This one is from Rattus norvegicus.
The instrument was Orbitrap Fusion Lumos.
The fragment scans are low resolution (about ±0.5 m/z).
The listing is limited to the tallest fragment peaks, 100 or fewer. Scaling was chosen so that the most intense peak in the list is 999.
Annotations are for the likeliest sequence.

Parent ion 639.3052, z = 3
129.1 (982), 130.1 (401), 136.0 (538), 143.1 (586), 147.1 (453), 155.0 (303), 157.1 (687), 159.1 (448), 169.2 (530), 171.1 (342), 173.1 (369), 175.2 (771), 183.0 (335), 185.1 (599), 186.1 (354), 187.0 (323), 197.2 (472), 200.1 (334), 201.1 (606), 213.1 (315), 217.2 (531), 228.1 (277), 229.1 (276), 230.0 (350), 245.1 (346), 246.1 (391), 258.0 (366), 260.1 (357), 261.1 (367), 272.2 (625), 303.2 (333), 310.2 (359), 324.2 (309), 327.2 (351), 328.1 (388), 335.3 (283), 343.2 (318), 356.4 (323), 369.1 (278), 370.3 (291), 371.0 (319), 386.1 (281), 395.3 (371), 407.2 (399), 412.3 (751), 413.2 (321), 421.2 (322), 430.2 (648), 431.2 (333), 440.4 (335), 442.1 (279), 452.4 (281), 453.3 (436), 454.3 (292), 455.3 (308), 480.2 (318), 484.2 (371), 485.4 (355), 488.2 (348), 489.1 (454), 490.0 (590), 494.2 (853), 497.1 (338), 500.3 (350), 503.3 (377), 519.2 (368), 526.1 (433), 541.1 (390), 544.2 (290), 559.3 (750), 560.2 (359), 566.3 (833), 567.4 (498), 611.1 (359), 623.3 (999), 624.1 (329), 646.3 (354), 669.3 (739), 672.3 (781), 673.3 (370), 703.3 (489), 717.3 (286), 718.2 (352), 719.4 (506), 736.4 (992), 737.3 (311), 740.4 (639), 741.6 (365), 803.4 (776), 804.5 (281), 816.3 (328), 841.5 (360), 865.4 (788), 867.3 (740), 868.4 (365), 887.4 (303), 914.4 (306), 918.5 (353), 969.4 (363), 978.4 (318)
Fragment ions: 147.1 [y1], 260.1 [y2], 335.3 [b7++], 369.1 [y6++], 407.2 [y3], 452.4 [b9-H2O++], 453.3 [b5], 494.2 [y4], 566.3 [b6], 623.3 [y5], 624.1 [y5 isotope], 669.3 [b7], 736.4 [y6], 737.3 [y6 isotope], 740.4 [b8], 867.3 [y7], 868.4 [y7 isotope]
Matches:
* AGKPVICAT(ph)QMLESM(ox)IK - moderate
* AGKPVICATQMLES(ph)M(ox)IK - very low
The doubt is over which residue is modified.
Source protein: Pyruvate kinase PKM (Pkm, P11980) | Position in protein: 320-336 | Organism: Rattus norvegicus